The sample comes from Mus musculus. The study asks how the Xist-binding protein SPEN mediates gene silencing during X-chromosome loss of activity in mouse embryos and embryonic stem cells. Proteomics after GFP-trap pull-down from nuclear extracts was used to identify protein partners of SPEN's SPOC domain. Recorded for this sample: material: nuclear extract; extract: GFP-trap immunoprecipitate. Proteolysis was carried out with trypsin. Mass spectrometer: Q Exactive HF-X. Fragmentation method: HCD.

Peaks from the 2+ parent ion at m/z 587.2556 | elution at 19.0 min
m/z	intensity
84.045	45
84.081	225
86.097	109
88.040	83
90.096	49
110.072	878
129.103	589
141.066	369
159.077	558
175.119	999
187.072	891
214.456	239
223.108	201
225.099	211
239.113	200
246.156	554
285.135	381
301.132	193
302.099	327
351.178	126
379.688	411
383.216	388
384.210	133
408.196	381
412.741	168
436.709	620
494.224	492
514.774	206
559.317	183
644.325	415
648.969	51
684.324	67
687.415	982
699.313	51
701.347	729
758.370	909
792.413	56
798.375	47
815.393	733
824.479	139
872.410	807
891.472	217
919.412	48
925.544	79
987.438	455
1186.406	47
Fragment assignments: y(1) at 175.119, y(8) at 758.370, b(2) at 187.072, imm(H) at 110.072, y(10) at 872.410, y(9) at 815.393, y(7) at 701.347, y(10)²⁺ at 436.709, a(2) at 159.077, y(2) at 246.156, y(11)²⁺ at 494.224, y(11) at 987.438, y(6) at 644.325, y(8)²⁺ at 379.688, y(3) at 383.216, FH internal at 285.135, y(9)²⁺ at 408.196, b(3) at 302.099, y(7)²⁺ at 351.178, imm(D) at 88.040, y(7)-NH3 at 684.324
Interpretation: ADDGGGGGGFHAR
Match confidence: 0.99
Calculated mass: 1172.4959 Da
Precursor mass error: +0.6 ppm
Share of listed intensity explained: 70%
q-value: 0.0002
Protein's organism: Mus musculus
Neutral mass: 1172.497 Da